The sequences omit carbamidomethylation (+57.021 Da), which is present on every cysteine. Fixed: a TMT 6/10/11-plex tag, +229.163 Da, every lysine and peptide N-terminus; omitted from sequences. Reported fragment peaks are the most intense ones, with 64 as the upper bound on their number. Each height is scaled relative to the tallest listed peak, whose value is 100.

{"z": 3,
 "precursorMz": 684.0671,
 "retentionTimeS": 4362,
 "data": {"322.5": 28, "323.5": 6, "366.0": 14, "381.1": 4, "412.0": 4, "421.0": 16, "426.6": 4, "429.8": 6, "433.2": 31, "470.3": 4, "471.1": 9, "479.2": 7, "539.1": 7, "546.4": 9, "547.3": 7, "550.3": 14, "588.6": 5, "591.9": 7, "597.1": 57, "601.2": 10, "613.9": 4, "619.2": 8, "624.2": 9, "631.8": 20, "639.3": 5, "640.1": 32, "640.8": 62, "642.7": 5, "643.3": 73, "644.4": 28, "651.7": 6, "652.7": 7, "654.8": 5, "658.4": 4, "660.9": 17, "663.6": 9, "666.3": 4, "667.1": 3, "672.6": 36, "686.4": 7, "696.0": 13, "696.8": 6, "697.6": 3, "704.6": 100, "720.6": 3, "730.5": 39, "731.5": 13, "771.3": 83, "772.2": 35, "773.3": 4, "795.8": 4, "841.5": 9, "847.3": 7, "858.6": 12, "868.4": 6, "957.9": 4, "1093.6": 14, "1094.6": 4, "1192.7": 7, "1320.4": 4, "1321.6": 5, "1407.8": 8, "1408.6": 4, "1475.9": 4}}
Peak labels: b_10(2+) = 704.6 | b_4 = 771.3 | y_4 = 643.3 | y_10(2+) = 640.8 | b_8(2+) = 597.1 | y_5 = 730.5 | b_4 iso1 = 772.2 | y_2 = 433.2 | y_4 iso1 = 644.4 | y_4(2+) = 322.5 | y_10-NH3(2+) or y_10-H2O(2+) = 631.8 | b_9(2+) = 660.9 | b_7 = 1093.6 | y_5(2+) = 366.0 | y_5 iso1 = 731.5 | y_6 = 858.6 | y_3 = 546.4 | y_6-NH3 = 841.5 | b_2 = 471.1 | b_10 = 1407.8 | y_9(2+) = 591.9 | y_7(2+) = 479.2 | b_8 = 1192.7 | b_5 = 868.4 | y_6(2+) = 429.8 | b_3-H2O = 639.3 | b_10 iso1 = 1408.6 | y_7-H2O(2+) = 470.3 | b_7 iso1 = 1094.6
Proposed peptide: QLWNPPQVQSPLGK
Reliability: high
Mods: only the fixed ones
Molecular formula: C89[13C]8H154N22[15N]2O24
Precursor error: +0.9 ppm
Bonds covered: 9 of 13
Precursor neutral mass: 2049.179 Da

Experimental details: The study covers Homo sapiens and Mus musculus. Sample details: material: sorted blood reticulocytes; method: TMT multiplexed, SPS-MS3 with FAIMS; fraction: BPRP fraction 05. Proteins were digested with trypsin. Fragment ions were generated by CID. Fragments were measured at unit resolution, so match them within 0.5 m/z.